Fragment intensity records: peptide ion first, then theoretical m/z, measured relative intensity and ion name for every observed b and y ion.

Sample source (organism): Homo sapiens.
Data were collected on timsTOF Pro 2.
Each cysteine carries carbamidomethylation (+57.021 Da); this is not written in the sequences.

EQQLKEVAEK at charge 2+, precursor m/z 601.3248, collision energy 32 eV
258.108[67] b2
276.155[69] y2
347.193[87] y3
386.167[51] b3
499.251[100] b4
575.304[64] y5
703.398[44] y6
756.389[80] b6
816.483[66] y7
855.457[87] b7
926.494[70] b8
944.541[87] y8
1055.537[46] b9
1072.600[52] y9

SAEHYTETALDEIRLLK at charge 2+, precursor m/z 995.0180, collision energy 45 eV
588.241[58] b5
642.466[67] y5
689.289[66] b6
818.332[19] b7
990.416[22] b9
999.620[57] y8
1070.657[47] y9
1218.527[100] b11
1347.570[64] b12
1401.795[18] y12
1460.654[53] b13
1564.858[48] y13

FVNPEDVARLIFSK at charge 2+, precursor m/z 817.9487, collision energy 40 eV
381.213[97] y3
702.309[97] b6
872.415[98] b8
933.588[73] y8
1028.516[100] b9
1048.615[82] y9
1254.684[76] b11
1274.710[59] y11
1388.753[78] y12

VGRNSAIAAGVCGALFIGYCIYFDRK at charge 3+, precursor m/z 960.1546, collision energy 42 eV
313.198[58] b3
385.219[32] b8 2+
498.783[52] b11 2+
565.309[39] y4
585.310[64] b6
607.309[78] b13 2+
611.290[83] y9 2+
642.828[100] b14 2+
667.832[94] y10 2+
698.394[44] b7
728.373[64] y5
741.366[43] y11 2+
769.432[27] b8
772.904[40] b16 2+
840.469[22] b9
841.457[35] y6
857.956[59] b18 2+
861.937[41] y14 2+
897.490[36] b10
996.559[42] b11
1055.516[55] y18 2+
1147.577[18] y20 2+
1156.589[33] b12
1164.551[16] y8
1221.572[72] y9
1284.648[47] b14
1334.656[20] y10
1361.683[48] y24 2+
1397.732[53] b15
1481.725[46] y11
1544.800[29] b16
1657.884[61] b17

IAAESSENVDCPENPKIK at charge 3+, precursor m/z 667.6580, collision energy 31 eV
256.166[44] b3
260.197[57] y2
385.208[37] b4
413.245[43] y7 2+
472.240[28] b5
485.345[39] y4
493.260[42] y8 2+
550.774[38] y9 2+
599.388[28] y5
600.308[26] y10 2+
657.330[27] y11 2+
688.315[13] b7
721.851[36] y12 2+
728.430[25] y6
765.367[29] y13 2+
802.358[48] b8
808.883[54] y14 2+
825.483[54] y7
871.388[35] b16 2+
873.404[70] y15 2+
901.426[25] b9
908.923[100] y16 2+
944.441[58] y17 2+
985.514[32] y8
1016.453[16] b10
1100.541[39] y9
1176.484[24] b11
1199.609[16] y10
1313.652[18] y11
1402.579[18] b13
1616.758[17] y14

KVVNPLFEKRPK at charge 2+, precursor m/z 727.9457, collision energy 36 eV
400.267[56] y3
528.362[34] y4
657.404[47] y5
927.530[26] b8
1014.609[100] y8
1128.652[69] y9
1211.726[43] b10
1227.721[36] y10

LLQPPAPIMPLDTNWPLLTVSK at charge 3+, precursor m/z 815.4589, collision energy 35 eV
234.145[37] y2
355.234[28] b3
379.245[57] y7 2+
434.261[37] y4
472.284[42] y8 2+
547.345[45] y5
549.340[33] b5
579.830[31] y10 2+
620.377[45] b6
660.429[14] y6
717.429[37] b7
742.411[100] y13 2+
757.482[40] y7
807.932[24] y14 2+
830.513[30] b8
913.000[23] y16 2+
943.561[48] y8
961.554[7] b9
1045.571[50] y19 2+
1057.604[22] y9
1058.607[16] b10
1109.601[7] y20 2+
1158.652[14] y10
1171.691[22] b11
1273.679[31] y11
1386.763[6] y12
1387.765[8] b13
1483.816[18] y13
1501.808[20] b14

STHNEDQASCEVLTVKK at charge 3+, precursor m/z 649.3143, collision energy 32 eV
275.208[51] y2
326.146[25] b3
406.662[52] b7 2+
440.189[39] b4
442.181[28] b8 2+
475.324[33] y4
485.697[81] b9 2+
488.778[58] y8 2+
532.294[48] y9 2+
567.813[90] y10 2+
569.231[47] b5
588.408[54] y5
630.233[61] b11 2+
679.768[39] b12 2+
684.258[60] b6
687.476[80] y6
689.356[72] y12 2+
786.833[48] b14 2+
810.898[42] y14 2+
812.317[100] b7
816.519[39] y7
879.428[37] y15 2+
883.354[43] b8
970.386[22] b9
976.550[33] y8
1063.582[48] y9
1134.619[48] y10
1259.459[52] b11

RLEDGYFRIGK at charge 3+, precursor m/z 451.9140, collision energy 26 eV
270.192[60] b2
399.235[79] b3
420.740[67] y7 2+
473.319[79] y4
514.262[60] b4
519.262[86] b8 2+
571.283[70] b5
604.315[100] b10 2+
620.388[68] y5
734.347[81] b6
783.451[33] y6
840.473[14] y7
955.500[32] y8
1084.542[32] y9

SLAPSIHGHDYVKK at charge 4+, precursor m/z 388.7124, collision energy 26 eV
395.216[100] y6 2+
492.257[19] y8 2+
537.340[70] y4
592.315[89] y10 2+
640.841[81] y11 2+
652.366[69] y5
789.425[50] y6
846.447[38] y7
983.506[81] y8

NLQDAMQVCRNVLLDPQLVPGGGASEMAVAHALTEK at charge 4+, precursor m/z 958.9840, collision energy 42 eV
377.203[27] y3
470.267[48] y9 2+
535.787[54] y10 2+
561.324[55] y5
600.308[63] y11 2+
643.824[59] y12 2+
673.297[33] b6
698.383[37] y6
707.853[44] y14 2+
715.337[36] b12 2+
764.875[66] y16 2+
769.420[46] y7
813.401[64] y17 2+
862.935[45] y18 2+
919.477[57] y19 2+
939.526[70] y9
983.507[27] y20 2+
1032.033[100] y21 2+
1070.566[13] y10
1181.604[53] b21 2+
1199.609[22] y11
1202.631[11] y24 2+
1238.625[38] b23 2+
1286.641[24] y12
1309.186[29] y26 2+
1625.795[11] y17

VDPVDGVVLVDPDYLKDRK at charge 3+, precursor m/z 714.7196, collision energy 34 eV
215.103[33] b2
312.155[42] b3
411.224[34] b4
418.241[28] y3
469.259[33] y7 2+
517.785[58] y8 2+
575.299[6] y9 2+
583.272[22] b6
624.833[54] y10 2+
659.420[25] y5
681.375[56] y11 2+
682.341[46] b7
730.909[38] y12 2+
780.443[31] y13 2+
781.409[25] b8
808.954[26] y14 2+
822.483[20] y6
866.467[100] y15 2+
894.493[12] b9
916.002[51] y16 2+
937.510[13] y7
964.528[76] y17 2+
1022.042[7] y18 2+
1034.563[30] y8
1149.590[13] y9
1248.658[18] y10
1361.742[24] y11
1460.811[4] y12

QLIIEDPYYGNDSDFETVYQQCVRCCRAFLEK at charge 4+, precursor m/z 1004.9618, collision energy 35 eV
242.150[36] b2
355.234[100] b3
468.318[59] b4
542.257[30] y8 2+
597.361[42] b5
712.388[13] b6
972.504[24] b8
1135.567[40] b9
1197.561[37] y18 2+
1306.631[28] b11